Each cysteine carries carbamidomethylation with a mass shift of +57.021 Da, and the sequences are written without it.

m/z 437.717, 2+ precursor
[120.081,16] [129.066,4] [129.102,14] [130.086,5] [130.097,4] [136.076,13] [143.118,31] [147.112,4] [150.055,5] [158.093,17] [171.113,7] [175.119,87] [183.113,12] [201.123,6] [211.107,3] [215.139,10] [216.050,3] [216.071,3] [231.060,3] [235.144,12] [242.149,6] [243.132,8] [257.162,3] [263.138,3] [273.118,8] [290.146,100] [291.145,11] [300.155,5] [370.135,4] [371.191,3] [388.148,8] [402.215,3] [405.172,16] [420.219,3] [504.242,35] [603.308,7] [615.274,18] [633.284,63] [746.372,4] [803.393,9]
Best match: AGIEVDDR (confidence 0.99)
Chemical formula: C35H59N11O15; Theoretical neutral mass: 873.4192 Da; Intensity explained: 77%; Bond coverage: 7 of 7; Species: Proteus mirabilis; Precursor neutral mass: 873.419 Da; Order not fixed by the main ion series: none
Labelled peaks:
| m/z | ion |
|---|---|
| 175.119 | y1 |
| 290.146 | y2 |
| 405.172 | y3 |
| 504.242 | y4 |
| 633.284 | y5 |
| 746.372 | y6 |
| 803.393 | y7 |
| 129.066 | b2 |
| 242.149 | b3 |
| 371.191 | b4 |
| 158.093 | y1-NH3 |
| 273.118 | y2-NH3 |
| 388.148 | y3-NH3 |
| 615.274 | y5-H2O |
| 143.118 | internal GI-CO |
| 171.113 | internal GI |
| 215.139 | internal IE-CO |
| 231.060 | internal DD |
| 243.132 | internal IE |
| 300.155 | internal GIE |

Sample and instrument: The study covers Candida albicans and Proteus mirabilis HI4320. Experimental condition: strain: HI4320; medium: KBM cell culture medium; treatment: none (unconditioned medium); time: 5 h. Cleaved with trypsin. Which instrument? Q Exactive HF.